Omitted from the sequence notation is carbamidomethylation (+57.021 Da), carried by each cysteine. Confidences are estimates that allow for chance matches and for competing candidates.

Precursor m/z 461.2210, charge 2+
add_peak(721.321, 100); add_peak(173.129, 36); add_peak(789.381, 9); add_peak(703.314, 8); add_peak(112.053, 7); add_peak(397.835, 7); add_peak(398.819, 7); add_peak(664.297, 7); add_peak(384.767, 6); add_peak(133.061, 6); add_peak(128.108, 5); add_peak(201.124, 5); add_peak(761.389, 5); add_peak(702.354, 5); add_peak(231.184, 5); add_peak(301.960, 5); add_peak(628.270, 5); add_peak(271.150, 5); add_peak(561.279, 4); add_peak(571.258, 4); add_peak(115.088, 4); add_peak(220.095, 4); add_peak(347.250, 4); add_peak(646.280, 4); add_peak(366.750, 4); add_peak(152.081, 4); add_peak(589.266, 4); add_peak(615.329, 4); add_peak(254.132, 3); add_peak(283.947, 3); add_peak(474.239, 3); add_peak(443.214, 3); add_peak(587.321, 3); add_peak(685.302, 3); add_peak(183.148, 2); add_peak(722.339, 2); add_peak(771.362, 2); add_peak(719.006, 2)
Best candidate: none found
Observed mass: 920.427 Da

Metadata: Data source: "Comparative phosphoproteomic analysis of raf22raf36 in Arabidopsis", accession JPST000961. Organism: Arabidopsis thaliana. Protease: trypsin. Instrument used: TripleTOF 5600.